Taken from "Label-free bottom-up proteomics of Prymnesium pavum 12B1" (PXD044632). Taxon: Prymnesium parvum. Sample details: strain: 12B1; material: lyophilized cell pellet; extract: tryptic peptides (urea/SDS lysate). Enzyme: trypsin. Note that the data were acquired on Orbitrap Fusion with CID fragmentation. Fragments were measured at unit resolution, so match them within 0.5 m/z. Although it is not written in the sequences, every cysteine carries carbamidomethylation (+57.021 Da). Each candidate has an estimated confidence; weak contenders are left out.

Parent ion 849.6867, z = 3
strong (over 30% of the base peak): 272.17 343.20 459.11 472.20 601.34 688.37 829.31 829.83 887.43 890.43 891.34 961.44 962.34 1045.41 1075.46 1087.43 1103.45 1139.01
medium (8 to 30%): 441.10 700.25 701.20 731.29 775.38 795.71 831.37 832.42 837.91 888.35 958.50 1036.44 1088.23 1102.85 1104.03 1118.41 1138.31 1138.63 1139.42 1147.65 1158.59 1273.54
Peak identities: y2 +PR = 272.17 | y3 +A = 343.20 | y4 +E = 472.20 | y5 +E = 601.34 | y6 +S = 688.37 | y7 +S = 775.38 | y8 +D = 890.43 | y9 +A = 961.44 | y10 +N = 1075.46 | y14²⁺ = 731.29 | y15²⁺ +E = 795.71 | y20²⁺ = 1045.41 | b4 = 459.11 | b8 = 887.43 | b9 +A = 958.50 | b10 +E = 1087.43 | b11 +A = 1158.59 | b13²⁺ +NE = 701.20 | b16²⁺ +ANA = 829.83 | b21²⁺ = 1102.85 | b22²⁺ +A = 1138.31 | b4-H2O = 441.10 | y20-NH3²⁺ or y20-H2O²⁺ = 1036.44 | b8 13C = 888.35 | y8 13C = 891.34
Proposed peptide: EAEEPTTEAEANEANADSSEEAPR
Probability: 99%
Modifications: none; Theoretical neutral mass: 2546.0528 Da; Error: -5.7 ppm; Source protein: GrpE protein homolog (AB1Y20_021908, A0AB34JGC2); Species: Prymnesium parvum; Specificity: one end was not made by the enzyme; Order taken from the database: E1-E4, P5-E8, N12-E13, P23-R24